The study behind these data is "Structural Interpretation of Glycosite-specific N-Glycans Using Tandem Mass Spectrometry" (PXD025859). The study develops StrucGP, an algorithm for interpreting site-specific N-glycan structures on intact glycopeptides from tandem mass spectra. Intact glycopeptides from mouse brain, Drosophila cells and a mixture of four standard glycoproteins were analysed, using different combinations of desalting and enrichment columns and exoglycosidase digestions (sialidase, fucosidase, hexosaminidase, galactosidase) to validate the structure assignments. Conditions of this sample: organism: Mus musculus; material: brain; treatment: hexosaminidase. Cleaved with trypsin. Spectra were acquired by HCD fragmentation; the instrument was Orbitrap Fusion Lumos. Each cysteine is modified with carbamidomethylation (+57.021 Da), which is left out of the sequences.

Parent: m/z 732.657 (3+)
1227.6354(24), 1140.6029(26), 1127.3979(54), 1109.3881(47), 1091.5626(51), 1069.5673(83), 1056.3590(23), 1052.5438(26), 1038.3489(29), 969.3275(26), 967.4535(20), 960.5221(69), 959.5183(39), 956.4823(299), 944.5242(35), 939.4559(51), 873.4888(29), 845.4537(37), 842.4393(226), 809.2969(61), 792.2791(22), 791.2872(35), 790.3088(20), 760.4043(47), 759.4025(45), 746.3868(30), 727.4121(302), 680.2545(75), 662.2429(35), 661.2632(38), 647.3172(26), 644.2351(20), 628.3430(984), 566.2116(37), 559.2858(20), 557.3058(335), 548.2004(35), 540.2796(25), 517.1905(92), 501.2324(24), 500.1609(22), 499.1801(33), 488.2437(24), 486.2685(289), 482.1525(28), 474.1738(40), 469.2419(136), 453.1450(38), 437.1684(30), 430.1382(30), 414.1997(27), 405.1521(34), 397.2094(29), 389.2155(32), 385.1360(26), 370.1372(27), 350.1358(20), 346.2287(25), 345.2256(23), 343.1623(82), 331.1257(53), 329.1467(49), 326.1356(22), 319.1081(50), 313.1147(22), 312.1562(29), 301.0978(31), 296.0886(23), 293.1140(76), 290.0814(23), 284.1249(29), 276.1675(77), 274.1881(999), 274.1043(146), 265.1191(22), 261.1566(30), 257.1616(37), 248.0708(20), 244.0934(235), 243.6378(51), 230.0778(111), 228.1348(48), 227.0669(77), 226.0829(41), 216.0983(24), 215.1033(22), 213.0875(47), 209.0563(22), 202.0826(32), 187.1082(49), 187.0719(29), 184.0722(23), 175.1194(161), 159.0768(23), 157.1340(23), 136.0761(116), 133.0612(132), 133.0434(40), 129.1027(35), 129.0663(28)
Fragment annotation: 274.1881 = y2, 628.3430 = y6, 557.3058 = y5, 727.4121 = y7, 956.4823 = y9, 486.2685 = y4, 244.0934 = b2, 842.4393 = y8, 175.1194 = y1, 274.1043 = int. SGE, 469.2419 = y4-NH3, 136.0761 = imm Y, 230.0778 = int. ND, 517.1905 = b5, 1069.5673 = y10, 343.1623 = int. LND, 227.0669 = b2-NH3, 293.1140 = int. EY, 680.2545 = b6, 809.2969 = b7, 1127.3979 = b10, 331.1257 = b3, 243.6378 = y4^2, 939.4559 = y9-NH3, 319.1081 = int. CSA, 329.1467 = int. NDV, 187.1082 = int. DV-CO, 228.1348 = int. LN, 1109.3881 = b10-H2O, 213.0875 = int. PD, 226.0829 = b2-H2O, 133.0434 = imm C(cam), 453.1450 = int. YEC, 257.1616 = y2-NH3, 662.2429 = b6-H2O, 791.2872 = b7-H2O, 499.1801 = b5-H2O, 389.2155 = y3, 202.0826 = int. ND-CO, 301.0978 = int. CSA-H2O, 437.1684 = int. SGEY, 312.1562 = int. PDV, 284.1249 = int. APD, 1038.3489 = b9-H2O, 187.0719 = int. GE, 414.1997 = int. ALND, 370.1372 = b4-H2O, 1140.6029 = y11, 1052.5438 = y10-NH3, 969.3275 = b8, 540.2796 = y5-NH3, 1227.6354 = y12, 216.0983 = a2, 159.0768 = int. SA, 290.0814 = int. EC, 1056.3590 = b9, 215.1033 = int. DV, 500.1609 = b5-NH3, 265.1191 = int. EY-CO, 313.1147 = b3-H2O, 248.0708 = int. CS, 350.1358 = int. GEY
Candidate: DQSGEYECSALNDVAAPDVR, 0.99
PTMs: only the fixed ones
Chemical formula: C89H138N26O37S
Intensity explained: 83%
Cleavages seen: 17 of 19
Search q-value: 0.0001
Observed mass: 2194.949 Da
Residues the ladder does not order: D1-Q2, G4-E5